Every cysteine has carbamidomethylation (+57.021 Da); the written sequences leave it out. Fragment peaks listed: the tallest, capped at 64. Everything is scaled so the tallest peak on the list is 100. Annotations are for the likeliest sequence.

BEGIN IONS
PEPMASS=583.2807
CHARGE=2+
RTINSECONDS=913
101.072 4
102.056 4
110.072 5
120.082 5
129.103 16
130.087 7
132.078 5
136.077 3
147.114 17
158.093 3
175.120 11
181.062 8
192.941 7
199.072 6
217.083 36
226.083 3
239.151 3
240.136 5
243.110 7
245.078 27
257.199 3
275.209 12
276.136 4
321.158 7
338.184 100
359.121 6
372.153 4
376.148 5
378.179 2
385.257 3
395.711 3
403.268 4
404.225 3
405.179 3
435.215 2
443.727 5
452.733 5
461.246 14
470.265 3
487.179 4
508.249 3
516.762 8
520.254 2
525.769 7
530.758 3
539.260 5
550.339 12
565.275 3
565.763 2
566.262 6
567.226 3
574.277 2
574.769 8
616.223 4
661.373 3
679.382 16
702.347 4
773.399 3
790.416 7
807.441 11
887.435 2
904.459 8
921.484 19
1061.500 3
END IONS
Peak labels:
- 101.072: imm(Q)
- 102.056: imm(E)
- 120.082: imm(F)
- 129.103: y1-H2O
- 130.087: y1-NH3
- 147.114: y1
- 217.083: a2
- 243.110: internal NQ
- 245.078: b2
- 257.199: y2-H2O
- 275.209: y2
- 276.136: internal FQ
- 359.121: b3
- 372.153: internal ENQ
- 385.257: y3-H2O
- 395.711: y6-NH3++
- 403.268: y3
- 404.225: y6++
- 405.179: internal QEF
- 452.733: y7-NH3++
- 461.246: y7++
- 487.179: b4
- 516.762: y8-H2O++
- 525.769: y8++
- 550.339: y4
- 574.277: parent-H2O++
- 574.769: parent-NH3++
- 616.223: b5
- 661.373: y5-H2O
- 679.382: y5
- 790.416: y6-NH3
- 807.441: y6
- 904.459: y7-NH3
- 921.484: y7
Assignment: DENQEFQKK
Confidence: 99%
Molecular formula: C49H76N14O19; Monoisotopic mass: 1164.5411 Da; Error: +4.9 ppm; Species: Homo sapiens; Stretches of unproven order: none

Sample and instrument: Sample: Homo sapiens. Conditions of this sample: material: saliva; clinical group: healthy. The proteins had been digested by trypsin. Fragmentation method: HCD.